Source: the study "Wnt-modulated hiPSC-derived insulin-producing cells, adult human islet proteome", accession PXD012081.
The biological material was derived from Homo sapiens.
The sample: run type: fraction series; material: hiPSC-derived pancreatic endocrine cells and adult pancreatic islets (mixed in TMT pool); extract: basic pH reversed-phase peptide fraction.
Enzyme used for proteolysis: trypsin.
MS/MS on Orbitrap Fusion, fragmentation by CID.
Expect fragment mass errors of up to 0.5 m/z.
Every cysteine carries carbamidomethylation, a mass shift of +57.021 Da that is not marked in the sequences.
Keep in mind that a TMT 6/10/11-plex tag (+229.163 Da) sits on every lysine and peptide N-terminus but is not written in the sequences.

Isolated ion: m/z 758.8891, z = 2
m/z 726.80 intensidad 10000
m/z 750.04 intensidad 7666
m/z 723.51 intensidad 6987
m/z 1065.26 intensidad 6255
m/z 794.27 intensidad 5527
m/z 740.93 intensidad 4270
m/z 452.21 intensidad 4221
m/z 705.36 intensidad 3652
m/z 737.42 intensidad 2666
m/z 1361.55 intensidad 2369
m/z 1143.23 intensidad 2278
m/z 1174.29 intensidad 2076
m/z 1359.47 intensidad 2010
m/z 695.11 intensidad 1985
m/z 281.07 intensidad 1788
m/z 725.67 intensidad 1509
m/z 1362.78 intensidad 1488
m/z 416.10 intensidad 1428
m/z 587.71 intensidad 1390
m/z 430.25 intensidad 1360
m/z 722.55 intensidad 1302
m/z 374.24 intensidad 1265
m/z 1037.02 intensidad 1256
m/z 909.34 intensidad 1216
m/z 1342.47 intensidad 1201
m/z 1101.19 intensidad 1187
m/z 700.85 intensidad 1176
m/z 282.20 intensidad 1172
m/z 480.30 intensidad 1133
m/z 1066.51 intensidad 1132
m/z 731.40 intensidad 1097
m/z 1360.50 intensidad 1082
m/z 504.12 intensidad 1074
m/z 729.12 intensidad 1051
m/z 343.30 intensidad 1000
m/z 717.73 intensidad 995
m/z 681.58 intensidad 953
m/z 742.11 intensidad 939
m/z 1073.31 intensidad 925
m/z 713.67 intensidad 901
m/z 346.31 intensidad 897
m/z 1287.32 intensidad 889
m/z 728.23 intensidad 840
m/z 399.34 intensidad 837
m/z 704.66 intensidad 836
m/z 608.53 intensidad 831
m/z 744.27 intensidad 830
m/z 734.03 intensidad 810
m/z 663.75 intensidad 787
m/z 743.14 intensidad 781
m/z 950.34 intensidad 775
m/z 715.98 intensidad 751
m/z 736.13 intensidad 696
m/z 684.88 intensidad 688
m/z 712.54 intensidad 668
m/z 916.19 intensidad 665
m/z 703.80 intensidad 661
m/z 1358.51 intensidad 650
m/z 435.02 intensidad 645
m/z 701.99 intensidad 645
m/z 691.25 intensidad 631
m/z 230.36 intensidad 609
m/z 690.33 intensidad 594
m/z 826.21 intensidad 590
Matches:
#1 LHQDINDYNR - 99%
Error: +0.2 ppm
Share of listed intensity explained: 40%
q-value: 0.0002
Protein: E3 ubiquitin-protein ligase RNF170 (RNF170, Q96K19)
Residues: 152-161
Order taken from the database: I5-N6, Y8-N9
Fragment annotation: 343.30: b1; 435.02: y3-NH3; 452.21: a2 or y3; 480.30: b2; 587.71: y9²⁺; 705.36: b4-H2O; 723.51: b4; 750.04: precursor-H2O²⁺; 794.27: y6; 909.34: y7; 950.34: b6; 1065.26: b7; 1174.29: y9; 1342.47: b9